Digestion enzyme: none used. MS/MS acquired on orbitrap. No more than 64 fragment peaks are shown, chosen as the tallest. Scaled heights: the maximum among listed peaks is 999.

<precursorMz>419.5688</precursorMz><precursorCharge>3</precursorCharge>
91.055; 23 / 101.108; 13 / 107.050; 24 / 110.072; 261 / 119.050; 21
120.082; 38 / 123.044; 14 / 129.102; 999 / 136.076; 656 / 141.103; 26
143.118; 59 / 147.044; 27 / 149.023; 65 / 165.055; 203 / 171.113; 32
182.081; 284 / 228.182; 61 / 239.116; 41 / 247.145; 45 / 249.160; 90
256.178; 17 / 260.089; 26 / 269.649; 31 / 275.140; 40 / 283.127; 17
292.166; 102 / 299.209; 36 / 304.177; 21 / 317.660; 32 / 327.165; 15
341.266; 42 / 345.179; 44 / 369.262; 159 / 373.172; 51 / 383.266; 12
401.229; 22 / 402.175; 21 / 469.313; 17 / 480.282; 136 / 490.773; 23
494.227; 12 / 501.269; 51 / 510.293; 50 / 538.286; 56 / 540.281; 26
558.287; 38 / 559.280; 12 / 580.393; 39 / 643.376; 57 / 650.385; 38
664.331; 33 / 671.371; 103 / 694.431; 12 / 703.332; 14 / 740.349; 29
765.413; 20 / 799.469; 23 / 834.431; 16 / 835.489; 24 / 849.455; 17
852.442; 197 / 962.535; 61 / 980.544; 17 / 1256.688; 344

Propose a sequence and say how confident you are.
IYKSDGIKGLY
Probability correct: 99%
Alternative assignments: none

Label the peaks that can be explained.
imm Y (136.076) | precursor (1256.688) | y1 (182.081) | y8 (852.442) | y4 (480.282) | a2 (249.160) | b9 (962.535) | internal-SDGI (373.172) | y6 (650.385) | internal-GIK (299.209) | b6 (664.331) | internal-SDG (260.089) | y9(2+) (490.773) | y7 (765.413) | y9 (980.544) | y8-H2O (834.431) | imm K (101.108) | internal-YKSD (494.227)

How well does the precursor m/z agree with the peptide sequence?
Calculation gives m/z 419.5677, hence an error of +2.6 ppm.